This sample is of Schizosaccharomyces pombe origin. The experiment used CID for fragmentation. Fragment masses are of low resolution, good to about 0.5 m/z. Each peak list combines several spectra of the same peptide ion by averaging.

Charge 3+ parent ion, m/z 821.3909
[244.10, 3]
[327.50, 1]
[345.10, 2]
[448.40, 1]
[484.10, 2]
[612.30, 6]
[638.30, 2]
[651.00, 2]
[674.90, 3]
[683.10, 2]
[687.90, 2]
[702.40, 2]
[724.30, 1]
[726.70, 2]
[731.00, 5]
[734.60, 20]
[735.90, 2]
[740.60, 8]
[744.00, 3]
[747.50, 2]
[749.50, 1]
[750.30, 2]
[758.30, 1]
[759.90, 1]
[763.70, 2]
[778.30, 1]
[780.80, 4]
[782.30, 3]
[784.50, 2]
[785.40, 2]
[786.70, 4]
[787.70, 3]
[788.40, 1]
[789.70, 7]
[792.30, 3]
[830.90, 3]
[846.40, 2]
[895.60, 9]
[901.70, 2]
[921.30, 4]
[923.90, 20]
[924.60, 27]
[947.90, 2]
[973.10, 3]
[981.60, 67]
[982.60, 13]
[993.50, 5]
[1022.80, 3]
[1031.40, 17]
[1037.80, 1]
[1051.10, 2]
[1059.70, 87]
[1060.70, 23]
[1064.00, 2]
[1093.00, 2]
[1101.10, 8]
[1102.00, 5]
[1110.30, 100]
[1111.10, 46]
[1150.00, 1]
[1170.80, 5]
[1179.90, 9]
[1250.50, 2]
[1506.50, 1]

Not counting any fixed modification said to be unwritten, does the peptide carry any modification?
No reportable modification.

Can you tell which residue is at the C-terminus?
R (arginine).

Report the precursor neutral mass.
The expression (m/z − 1.00728) × 3 evaluates to 2461.151 Da.

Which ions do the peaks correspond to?
612.30 y_5 | 731.00 y_12^2+ | 830.90 y_14^2+ +SI | 895.60 y_15^2+ +E | 923.90 y_16^2+ +G | 981.60 y_17^2+ +D | 1031.40 y_18^2+ +V | 687.90 y_18^3+ | 1059.70 y_19^2+ +G | 1110.30 y_20^2+ +T | 740.60 y_20^3+ | 244.10 b_2 +NE | 789.70 b_14^2+ | 1101.10 y_20-H2O^2+ | 734.60 y_20-H2O^3+ | 785.40 b_8-NH3

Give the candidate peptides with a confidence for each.
NETGVDGESIWIFESADPSRPR
Confidence in the match: near certain
Alternatives: none

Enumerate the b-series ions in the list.
b2 and b14.

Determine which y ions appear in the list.
y5, y12, y14, y15, y16, y17, y18, y19 and y20.

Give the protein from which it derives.
Golgi apparatus membrane protein tvp23 (tvp23, Q9Y7K7), residues 108 to 129.